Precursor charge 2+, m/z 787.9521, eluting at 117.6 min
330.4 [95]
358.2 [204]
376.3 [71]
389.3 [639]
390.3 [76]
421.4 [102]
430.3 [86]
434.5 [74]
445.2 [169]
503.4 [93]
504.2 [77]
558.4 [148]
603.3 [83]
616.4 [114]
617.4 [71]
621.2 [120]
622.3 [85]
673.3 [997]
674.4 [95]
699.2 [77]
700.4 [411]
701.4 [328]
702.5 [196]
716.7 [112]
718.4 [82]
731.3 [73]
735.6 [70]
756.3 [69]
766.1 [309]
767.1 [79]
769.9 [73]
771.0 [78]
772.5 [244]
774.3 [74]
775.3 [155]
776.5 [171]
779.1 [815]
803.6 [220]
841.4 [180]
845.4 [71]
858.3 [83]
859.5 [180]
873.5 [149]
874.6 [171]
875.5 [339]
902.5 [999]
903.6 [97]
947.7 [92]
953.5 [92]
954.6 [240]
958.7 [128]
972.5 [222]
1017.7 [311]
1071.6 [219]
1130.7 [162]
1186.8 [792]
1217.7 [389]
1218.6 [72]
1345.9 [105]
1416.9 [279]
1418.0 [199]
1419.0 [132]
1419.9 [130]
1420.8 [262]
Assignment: [TMT6plex]-QSIDVSIVDTLR, probability 99%
Mods: a TMT 6/10/11-plex tag on the N-terminus | Calculated mass: 1573.8878 Da | Precursor mass error: +1.2 ppm | Matched intensity: 58% | Bond coverage: 9 of 11 | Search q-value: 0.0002 | Measured neutral mass: 1573.890 Da
Annotated peaks:
* 330.4 = a(1)
* 358.2 = b(1)
* 389.3 = y(3)
* 390.3 = y(3) isotope
* 445.2 = b(2)
* 558.4 = b(3)
* 603.3 = y(5)
* 673.3 = b(4)
* 674.4 = b(4) isotope
* 772.5 = b(5)
* 779.1 = parent-H2O++
* 803.6 = y(7)
* 841.4 = b(6)-H2O
* 859.5 = b(6)
* 902.5 = y(8)
* 903.6 = y(8) isotope
* 954.6 = b(7)-H2O
* 972.5 = b(7)
* 1017.7 = y(9)
* 1071.6 = b(8)
* 1130.7 = y(10)
* 1186.8 = b(9)
* 1217.7 = y(11)
* 1218.6 = y(11) isotope

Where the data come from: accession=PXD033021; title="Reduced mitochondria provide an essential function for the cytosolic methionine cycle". The sample under study is from Paratrimastix pyriformis. Experimental condition: material: cells; tmt channels: differential centrifugation subcellular fractions (LOPIT). Digestion was done with trypsin. The fragmentation method was CID, and the measurements were made on Orbitrap Fusion. Low-resolution MS/MS; allow 0.5 m/z on fragment masses.